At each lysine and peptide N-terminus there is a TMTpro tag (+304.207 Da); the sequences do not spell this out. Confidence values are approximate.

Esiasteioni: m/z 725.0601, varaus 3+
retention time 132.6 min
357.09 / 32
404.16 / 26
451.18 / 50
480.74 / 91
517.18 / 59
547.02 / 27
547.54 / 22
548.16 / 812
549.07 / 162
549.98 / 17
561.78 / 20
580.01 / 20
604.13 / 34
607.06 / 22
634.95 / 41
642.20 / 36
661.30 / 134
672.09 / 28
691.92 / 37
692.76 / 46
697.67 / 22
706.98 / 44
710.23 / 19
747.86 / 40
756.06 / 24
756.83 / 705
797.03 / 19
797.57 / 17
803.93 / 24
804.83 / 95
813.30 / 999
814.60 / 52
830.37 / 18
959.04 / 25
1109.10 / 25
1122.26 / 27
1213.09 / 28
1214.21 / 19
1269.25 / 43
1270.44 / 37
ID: VISPEEYM(ox)NELPK
ID confidence: almost certain, 99%
PTMs: oxidation on M8 | Calculated mass: 2172.1634 Da | Share of listed intensity explained: 82%
Fragment matches: y1 at 451.18, y2 at 548.16, y3 at 661.30, y8 2+ at 672.09, b1 at 404.16, b2 at 517.18, b3 at 604.13, b5 at 830.37, b6 2+ at 480.74, b7 2+ at 561.78, b10 2+ at 756.83, b11 2+ at 813.30, b10-H2O 2+ at 747.86, b11-NH3 2+ or b11-H2O 2+ at 804.83, y2 M+1 at 549.07

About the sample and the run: Biological source: Bacillus phage SPO1. Sample details: material: phage-infected cell lysate; extract: soluble protein after heat treatment (PISA); multiplexed conditions: buffer control, 3′3′-cGAMP 200 µM, 3′3′-cGG 200 µM; heat gradient 48–58 °C. The peptides result from digestion with trypsin. Which instrument and fragmentation? Orbitrap Eclipse and CID. Fragments were measured at unit resolution, so match them within 0.5 m/z.